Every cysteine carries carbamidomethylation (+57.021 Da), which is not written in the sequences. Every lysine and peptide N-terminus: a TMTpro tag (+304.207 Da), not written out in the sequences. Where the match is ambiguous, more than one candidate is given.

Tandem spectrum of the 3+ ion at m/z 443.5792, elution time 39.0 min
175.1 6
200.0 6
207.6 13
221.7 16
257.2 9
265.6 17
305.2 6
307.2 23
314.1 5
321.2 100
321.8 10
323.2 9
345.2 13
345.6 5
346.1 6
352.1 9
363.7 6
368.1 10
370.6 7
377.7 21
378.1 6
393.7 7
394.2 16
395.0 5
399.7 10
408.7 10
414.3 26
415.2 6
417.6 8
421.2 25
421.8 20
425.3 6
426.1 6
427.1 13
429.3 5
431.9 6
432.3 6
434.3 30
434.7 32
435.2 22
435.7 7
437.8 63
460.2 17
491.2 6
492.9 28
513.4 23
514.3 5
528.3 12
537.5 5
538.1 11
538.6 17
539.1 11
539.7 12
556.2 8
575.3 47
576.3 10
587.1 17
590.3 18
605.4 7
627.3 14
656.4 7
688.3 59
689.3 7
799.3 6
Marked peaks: b3++ = 321.2, precursor-H2O+++ = 437.8, y6 = 688.3, y5 = 575.3, b6++ = 492.9, a1 = 414.3, b2 = 513.4, b4++ = 377.7, y4 = 460.2, b1++ or y4-H2O++ = 221.7, y3 = 345.2, b7++ = 528.3, y5 iso1 = 576.3, y7++ = 408.7, y2-NH3 or b2++ = 257.2, y6 iso1 = 689.3, y7-NH3 = 799.3, y1 = 175.1, b2 iso1 = 514.3
Top candidate: HAQLDDAVR (99%)
Modifications: only the fixed ones | Calculated monoisotopic mass: 1327.7169 Da | Intensity explained: 49% | Bonds covered: 7 of 8 | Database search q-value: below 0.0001 | Source protein: Tricorn protease homolog (KY5_3368, A0A291QA38) | Position in protein: 1070-1078 | Precursor neutral mass: 1327.716 Da | Stretches of unproven order: H1-A2

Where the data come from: Sample origin: Streptomyces formicae. The proteins had been digested by trypsin. Tandem mass spectra were obtained on Orbitrap Eclipse by means of CID fragmentation. Fragments were measured at unit resolution, so match them within 0.5 m/z.